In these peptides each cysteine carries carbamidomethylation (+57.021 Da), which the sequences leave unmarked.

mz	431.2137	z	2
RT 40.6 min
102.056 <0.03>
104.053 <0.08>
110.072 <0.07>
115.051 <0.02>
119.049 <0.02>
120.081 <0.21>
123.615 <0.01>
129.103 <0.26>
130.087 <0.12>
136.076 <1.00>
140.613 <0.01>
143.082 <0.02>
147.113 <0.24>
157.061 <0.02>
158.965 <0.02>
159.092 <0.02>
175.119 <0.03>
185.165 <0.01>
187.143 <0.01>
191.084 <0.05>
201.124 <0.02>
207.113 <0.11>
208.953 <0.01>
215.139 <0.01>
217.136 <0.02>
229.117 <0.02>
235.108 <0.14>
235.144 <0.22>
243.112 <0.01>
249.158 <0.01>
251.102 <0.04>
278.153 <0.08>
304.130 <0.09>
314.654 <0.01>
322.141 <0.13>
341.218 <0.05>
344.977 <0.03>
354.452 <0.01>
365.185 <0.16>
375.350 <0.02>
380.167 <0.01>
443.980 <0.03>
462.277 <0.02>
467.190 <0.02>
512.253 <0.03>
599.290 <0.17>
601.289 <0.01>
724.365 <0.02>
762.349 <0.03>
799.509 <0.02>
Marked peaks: 147.113 y1, 278.153 y2, 365.185 y3, 512.253 y4, 599.290 y5, 762.349 y6, 129.103 y1-H2O, 130.087 y1-NH3, 235.144 a2, 207.113 internal-SF-CO, 235.108 internal-SF, 251.102 internal-YS, 304.130 internal-SFS-H2O, 322.141 internal-SFS, 104.053 imm M, 120.081 imm F, 136.076 imm Y
Peptide call: VYSFSMK, firm
Mods: none
Molecular formula: C40H60N8O11S
Calculated monoisotopic mass: 860.4102 Da
Cleavages seen: 6 of 6
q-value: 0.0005
Order not fixed by the main ion series: none

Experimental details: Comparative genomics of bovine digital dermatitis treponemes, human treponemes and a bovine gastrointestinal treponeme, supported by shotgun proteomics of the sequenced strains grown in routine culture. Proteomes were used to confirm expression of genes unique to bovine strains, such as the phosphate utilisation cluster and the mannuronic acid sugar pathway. Sample conditions: material: cell pellet. Proteins were subjected to digestion with trypsin. The mass spectrometer was Q Exactive.